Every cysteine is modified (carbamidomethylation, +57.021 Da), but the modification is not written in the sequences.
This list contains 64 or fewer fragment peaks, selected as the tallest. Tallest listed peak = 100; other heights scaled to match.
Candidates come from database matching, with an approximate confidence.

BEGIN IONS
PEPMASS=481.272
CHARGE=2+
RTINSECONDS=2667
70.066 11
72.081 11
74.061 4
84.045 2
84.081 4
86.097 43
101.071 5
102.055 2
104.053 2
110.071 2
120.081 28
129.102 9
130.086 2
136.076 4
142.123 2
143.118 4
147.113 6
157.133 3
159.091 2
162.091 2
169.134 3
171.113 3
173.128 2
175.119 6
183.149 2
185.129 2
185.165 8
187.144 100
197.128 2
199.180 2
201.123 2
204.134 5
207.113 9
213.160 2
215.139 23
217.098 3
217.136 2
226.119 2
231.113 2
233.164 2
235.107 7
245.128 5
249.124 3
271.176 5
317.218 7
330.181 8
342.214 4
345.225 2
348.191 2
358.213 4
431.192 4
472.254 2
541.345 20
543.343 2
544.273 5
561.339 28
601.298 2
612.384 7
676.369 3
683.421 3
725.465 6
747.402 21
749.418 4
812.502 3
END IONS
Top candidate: TIADPFLGK (prob. 80%); else TIADPFIGK (prob. 20%)
These differ only by I and L, which have the same mass.
Ions assigned, assuming the first: imm(P) at 70.066; a1 at 74.061; imm(K-NH3) at 84.081; imm(L/I) at 86.097; imm(F) at 120.081; y1-H2O at 129.102; y1-NH3 at 130.086; internal LG-CO at 143.118; y1 at 147.113; internal IA-CO at 157.133; internal LG at 171.113; internal IA at 185.129; a2 at 187.144; b2-H2O at 197.128; y2 at 204.134; b2 at 215.139; internal PF-CO at 217.136; internal PF at 245.128; y3 at 317.218; internal PFL at 358.213; internal ADPF at 431.192; y5 at 561.339; y6 at 676.369; y7 at 747.402

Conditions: Enzyme used for proteolysis: trypsin.